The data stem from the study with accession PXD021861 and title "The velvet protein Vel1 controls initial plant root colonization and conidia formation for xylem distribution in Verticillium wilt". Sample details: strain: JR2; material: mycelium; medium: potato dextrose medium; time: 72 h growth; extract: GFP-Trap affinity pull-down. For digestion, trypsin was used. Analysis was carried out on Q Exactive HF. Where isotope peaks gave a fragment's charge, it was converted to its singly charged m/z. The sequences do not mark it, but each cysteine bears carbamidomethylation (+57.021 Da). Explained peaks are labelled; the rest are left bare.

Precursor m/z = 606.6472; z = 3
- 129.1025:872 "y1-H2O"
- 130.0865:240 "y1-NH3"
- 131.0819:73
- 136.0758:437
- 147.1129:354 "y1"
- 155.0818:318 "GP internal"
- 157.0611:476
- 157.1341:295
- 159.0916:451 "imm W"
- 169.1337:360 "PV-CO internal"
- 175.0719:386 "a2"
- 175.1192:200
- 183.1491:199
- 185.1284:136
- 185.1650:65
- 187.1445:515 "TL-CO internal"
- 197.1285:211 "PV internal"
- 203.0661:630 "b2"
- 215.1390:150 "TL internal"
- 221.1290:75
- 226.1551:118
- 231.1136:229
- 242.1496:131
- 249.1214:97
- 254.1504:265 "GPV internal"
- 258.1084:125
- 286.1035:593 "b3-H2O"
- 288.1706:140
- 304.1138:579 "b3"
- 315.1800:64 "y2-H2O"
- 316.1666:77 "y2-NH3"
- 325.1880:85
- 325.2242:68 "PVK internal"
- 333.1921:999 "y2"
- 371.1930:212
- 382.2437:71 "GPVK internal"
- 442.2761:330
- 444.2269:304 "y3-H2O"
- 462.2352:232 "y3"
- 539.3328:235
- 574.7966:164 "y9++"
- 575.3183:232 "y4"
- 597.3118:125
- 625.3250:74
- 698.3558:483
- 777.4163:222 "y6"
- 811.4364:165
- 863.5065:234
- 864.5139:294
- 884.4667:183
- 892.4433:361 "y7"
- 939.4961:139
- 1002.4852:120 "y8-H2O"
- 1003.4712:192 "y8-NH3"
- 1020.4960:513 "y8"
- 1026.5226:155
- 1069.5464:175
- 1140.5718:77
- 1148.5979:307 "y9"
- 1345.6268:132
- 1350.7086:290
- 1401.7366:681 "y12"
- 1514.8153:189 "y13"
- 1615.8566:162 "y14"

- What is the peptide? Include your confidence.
  #1 SDTLGPVKQDTTIEWK: confident, 99%